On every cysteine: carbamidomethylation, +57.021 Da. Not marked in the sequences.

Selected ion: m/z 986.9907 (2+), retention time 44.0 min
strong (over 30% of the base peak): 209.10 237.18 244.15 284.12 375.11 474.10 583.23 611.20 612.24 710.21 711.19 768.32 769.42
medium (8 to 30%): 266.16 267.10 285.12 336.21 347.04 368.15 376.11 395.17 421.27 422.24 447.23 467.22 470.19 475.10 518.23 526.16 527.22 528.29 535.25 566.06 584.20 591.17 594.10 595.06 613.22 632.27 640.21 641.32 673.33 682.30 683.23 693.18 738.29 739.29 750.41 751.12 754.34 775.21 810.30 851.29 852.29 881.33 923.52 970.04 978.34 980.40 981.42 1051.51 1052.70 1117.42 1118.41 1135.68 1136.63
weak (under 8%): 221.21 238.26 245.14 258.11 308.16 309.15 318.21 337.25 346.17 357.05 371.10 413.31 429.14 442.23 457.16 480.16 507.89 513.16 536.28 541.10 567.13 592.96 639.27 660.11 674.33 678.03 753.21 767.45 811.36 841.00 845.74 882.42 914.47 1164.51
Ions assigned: 284.12: y2; 413.31: y3; 526.16: y4; 673.33: y5; 810.30: y6; 881.33: y7; 1051.51: y9; 632.27: y11++; 750.41: y13++; 244.15: b2; 375.11: b3; 474.10: b4; 611.20: b5; 710.21: b6; 266.16: y2-H2O; 395.17: y3-H2O; 357.05: b3-H2O; 457.16: b4-NH3; 594.10: b5-NH3; 693.18: b6-NH3; 347.04: a3; 583.23: a5; 682.30: a6; 376.11: b3 M+1; 612.24: b5 M+1; 811.36: y6 M+1
Matches:
#1 NEMVHVPDGIAHFLEHK [firm]
Modified residues: none
Chemical formula: C88H133N25O25S
Precursor error: +2.2 ppm
Intensity explained: 42%
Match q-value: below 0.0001
Protein match: Uncharacterized zinc protease YmfH (ymfH, O31766)
Species: Bacillus subtilis

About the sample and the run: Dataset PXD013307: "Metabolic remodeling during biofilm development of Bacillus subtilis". Sample organism: Bacillus subtilis subsp. subtilis NCIB 3610 = ATCC 6051 = DSM 10. The sample: strain: NCIB 3610; material: pellicle biofilm cells; time: 28 h. The peptides come from proteins digested with trypsin. The method of fragmentation was HCD. Low-resolution MS/MS; allow 0.5 m/z on fragment masses.